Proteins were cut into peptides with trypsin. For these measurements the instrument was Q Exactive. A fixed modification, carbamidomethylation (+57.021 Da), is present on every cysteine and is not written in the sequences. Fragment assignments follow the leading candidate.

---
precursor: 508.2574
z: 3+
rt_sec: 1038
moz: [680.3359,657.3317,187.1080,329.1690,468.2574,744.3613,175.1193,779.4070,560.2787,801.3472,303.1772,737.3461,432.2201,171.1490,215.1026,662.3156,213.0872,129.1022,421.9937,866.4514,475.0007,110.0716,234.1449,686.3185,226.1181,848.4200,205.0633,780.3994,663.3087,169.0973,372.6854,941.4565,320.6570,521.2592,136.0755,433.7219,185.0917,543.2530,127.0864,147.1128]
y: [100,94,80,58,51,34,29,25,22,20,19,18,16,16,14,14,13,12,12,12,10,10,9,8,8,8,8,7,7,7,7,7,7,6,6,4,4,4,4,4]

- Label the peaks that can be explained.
  175.1193 = y1+ +R | 303.1772 = y2+ +Q | 432.2201 = y3+ +E | 560.2787 = y4+ +Q | 657.3317 = y5+ +P | 329.1690 = y5++ | 744.3613 = y6+ +S | 372.6854 = y6++ | 468.2574 = b4+ | 680.3359 = b6+ +PD | 779.4070 = b7+ +V | 433.7219 = b8++ +S | 543.2530 = y4-NH3+ | 320.6570 = y5-NH3++ | 226.1181 = b4-NH3++ | 663.3087 = b6-NH3+ | 848.4200 = b8-H2O+ | 169.0973 = int(VS-H2O) | 185.0917 = int(SP) | 187.1080 = int(VS) | 213.0872 = int(DP) | 215.1026 = int(VD)

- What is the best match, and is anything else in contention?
  * RPVDPDVSPQEQR	secure

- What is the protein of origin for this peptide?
  Phosphatidylglycerol--prolipoprotein diacylglyceryl transferase (lgt, Q0RFY2), residues 260 to 272.

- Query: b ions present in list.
  b4, b6, b7 and b8.